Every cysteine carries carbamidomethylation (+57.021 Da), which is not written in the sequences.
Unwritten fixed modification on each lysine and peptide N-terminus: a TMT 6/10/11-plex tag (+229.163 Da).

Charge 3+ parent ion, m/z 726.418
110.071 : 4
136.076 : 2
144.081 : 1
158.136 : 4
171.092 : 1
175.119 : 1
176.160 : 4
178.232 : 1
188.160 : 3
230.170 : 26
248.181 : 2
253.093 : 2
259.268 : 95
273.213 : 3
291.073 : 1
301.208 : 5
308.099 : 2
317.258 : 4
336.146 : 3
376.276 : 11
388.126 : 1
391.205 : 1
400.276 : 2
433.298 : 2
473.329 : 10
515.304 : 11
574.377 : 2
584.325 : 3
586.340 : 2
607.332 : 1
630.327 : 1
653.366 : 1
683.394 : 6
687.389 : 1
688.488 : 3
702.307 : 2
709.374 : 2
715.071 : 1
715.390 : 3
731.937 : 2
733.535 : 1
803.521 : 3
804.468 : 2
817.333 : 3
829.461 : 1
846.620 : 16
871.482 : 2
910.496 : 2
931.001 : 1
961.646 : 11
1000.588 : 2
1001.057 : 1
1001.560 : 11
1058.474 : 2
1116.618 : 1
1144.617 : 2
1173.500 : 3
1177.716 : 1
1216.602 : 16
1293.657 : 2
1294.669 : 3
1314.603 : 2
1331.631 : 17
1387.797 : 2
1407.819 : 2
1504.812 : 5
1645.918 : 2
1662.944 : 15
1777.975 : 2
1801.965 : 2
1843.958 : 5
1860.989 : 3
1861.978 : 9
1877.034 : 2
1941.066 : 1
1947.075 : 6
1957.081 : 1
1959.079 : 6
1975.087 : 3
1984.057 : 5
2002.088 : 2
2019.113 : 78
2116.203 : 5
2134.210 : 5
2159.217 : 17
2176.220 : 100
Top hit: AVDAERETDDLKK
Match confidence: secure
Modifications: only the fixed ones
Theoretical neutral mass: 2176.2308 Da
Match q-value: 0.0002
From protein: Ribonuclease R (rnr, O32231)
Protein's organism: Bacillus subtilis
Neutral mass: 2176.232 Da
Order taken from the database: T8-D9
Peak assignments: cleaved tag = 230.170 | a1+ = 273.213 | b1+ = 301.208 | y1+ = 376.276 | b2+ = 400.276 | b3+ = 515.304 | b4+ = 586.340 | a5+ = 687.389 | b5+ = 715.390 | y8++ = 731.937 | y2+ = 733.535 | y3+ = 846.620 | b6+ = 871.482 | y4+ = 961.646 | y6+ = 1177.716 | b9+ = 1216.602 | b10-NH3+ = 1314.603 | b10+ = 1331.631 | y10-NH3+ = 1645.918 | y10+ = 1662.944 | y11+ = 1777.975 | b12+ = 1801.965 | y12+ = 1877.034

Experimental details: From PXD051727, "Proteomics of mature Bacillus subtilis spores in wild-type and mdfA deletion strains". The origin of the sample is Bacillus subtilis PY79. The sample: strain: PY79; material: mature spores; extract: high pH reversed-phase peptide fraction; fraction: 2. Cleavage enzyme: trypsin. MS used: Orbitrap Fusion.